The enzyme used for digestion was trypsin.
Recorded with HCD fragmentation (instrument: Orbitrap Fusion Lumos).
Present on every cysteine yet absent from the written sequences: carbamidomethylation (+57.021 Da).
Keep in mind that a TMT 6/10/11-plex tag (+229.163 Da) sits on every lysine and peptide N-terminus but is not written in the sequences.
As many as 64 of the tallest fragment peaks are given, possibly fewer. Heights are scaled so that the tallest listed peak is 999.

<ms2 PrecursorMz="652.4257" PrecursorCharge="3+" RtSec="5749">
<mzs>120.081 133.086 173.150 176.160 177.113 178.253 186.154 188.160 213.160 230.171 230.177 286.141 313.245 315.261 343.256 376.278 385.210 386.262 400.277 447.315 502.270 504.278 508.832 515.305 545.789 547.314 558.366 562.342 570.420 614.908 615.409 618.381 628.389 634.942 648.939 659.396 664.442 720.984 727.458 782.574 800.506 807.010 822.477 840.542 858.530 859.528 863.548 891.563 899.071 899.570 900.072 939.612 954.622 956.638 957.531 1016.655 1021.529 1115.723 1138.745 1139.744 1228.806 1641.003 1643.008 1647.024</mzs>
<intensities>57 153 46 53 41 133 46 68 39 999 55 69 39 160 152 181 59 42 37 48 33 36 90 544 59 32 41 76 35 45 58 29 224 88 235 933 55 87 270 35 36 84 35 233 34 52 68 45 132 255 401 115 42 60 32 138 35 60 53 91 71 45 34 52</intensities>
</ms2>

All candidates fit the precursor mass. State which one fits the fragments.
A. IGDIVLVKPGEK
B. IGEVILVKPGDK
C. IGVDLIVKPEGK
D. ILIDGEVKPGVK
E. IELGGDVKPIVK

IGDIVLVKPGEK, listed as A. Matches (b and y ions) = 20 for A, 6 for B, 16 for C, 3 for D and 3 for E.

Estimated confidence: 0.99
Labelled peaks:
213.160: int. IV
230.171: cleaved tag
286.141: int. GDI
315.261: a1
343.256: b1
376.278: y1
385.210: int. GDIV
400.277: b2
508.832: y5 2+
515.305: b3
558.366: y6 2+
562.342: y3
570.420: int. LVK
614.908: y7 2+
615.409: y7 2+ 13C
628.389: b4
648.939: b8 2+
659.396: y4
664.442: y8 2+
720.984: y9 2+
727.458: b5
807.010: y11 2+
840.542: b6
939.612: b7
1016.655: y5
1115.723: y6
1228.806: y7